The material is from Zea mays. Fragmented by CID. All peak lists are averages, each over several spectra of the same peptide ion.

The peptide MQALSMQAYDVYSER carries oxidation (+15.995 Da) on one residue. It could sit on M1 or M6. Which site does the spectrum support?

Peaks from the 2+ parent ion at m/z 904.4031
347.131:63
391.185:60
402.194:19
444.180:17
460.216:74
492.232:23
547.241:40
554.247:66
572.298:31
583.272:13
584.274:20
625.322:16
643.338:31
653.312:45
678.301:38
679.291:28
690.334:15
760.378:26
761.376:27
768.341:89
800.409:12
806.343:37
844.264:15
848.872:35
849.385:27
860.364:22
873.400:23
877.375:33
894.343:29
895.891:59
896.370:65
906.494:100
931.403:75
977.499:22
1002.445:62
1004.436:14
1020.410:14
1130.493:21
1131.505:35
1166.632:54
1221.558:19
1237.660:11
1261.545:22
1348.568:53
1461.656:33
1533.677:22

Result: site M1, M[+15.9949]QALSMQAYDVYSER. Looking at b3 at 347.131, b4 at 460.216 and y11 at 1348.568, the match is with M1, not with M6.

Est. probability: 0.99
Fragment ions: y6 at 768.341; y7 at 931.403; b4 at 460.216; y4 at 554.247; b3 at 347.131; y8 at 1002.445; y3 at 391.185; p-NH3++ at 895.891; y11 at 1348.568; y5 at 653.312; b5 at 547.241; b6 at 678.301; b7 at 806.343; y12 at 1461.656; b8 at 877.375; a8 at 849.385; y10 at 1261.545; b8-NH3 at 860.364; y9 at 1130.493